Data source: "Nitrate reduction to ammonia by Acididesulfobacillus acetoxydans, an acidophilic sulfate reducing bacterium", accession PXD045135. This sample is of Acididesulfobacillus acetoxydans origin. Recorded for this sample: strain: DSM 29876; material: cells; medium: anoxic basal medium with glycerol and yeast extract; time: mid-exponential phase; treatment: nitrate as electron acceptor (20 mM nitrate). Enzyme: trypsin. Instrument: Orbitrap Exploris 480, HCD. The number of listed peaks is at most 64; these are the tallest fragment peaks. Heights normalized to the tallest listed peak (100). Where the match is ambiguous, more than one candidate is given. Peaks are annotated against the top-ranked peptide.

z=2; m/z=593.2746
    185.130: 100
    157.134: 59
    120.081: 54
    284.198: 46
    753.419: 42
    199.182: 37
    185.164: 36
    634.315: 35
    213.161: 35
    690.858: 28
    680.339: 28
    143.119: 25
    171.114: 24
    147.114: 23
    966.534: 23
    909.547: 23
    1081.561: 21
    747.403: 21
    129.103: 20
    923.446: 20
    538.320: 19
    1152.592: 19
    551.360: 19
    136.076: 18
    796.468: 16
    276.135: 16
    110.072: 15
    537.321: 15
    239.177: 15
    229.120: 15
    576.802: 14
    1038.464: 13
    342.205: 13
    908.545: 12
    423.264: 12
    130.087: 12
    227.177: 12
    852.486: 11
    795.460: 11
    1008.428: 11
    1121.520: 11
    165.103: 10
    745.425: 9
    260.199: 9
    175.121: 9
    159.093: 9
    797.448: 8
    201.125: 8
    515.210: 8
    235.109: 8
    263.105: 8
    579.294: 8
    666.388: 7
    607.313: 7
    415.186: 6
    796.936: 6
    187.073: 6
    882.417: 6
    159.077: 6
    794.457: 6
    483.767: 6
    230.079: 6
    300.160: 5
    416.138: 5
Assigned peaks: immonium F at 120.081 | immonium W at 159.093 | y1 at 175.121 | a2 at 235.109 | b2 at 263.105 | y4 at 579.294 | y5 at 680.339 | y7 at 923.446 | y8 at 1038.464
Suggested sequence: FDGWTEQFR
ID confidence: good, 90%
Elemental formula: C55H72N14O16 | Mass error: +8.1 ppm | Bond coverage: 5 of 8 | Order not shown by the fragments: G3-W4, E6-F8
Another precursor seems to contribute: IAVLIDADNVSDKYIK, 3+, precursor 593.00. Ions: y1 at 147.114 | b2 at 185.130 | y2 at 260.199 | b3 at 284.198 | y3 at 423.264 | y4 at 551.360 | y5 at 666.388 | y6 at 753.419 | y7 at 852.486 | y8 at 966.534 | y9 at 1081.561 | y10 at 1152.592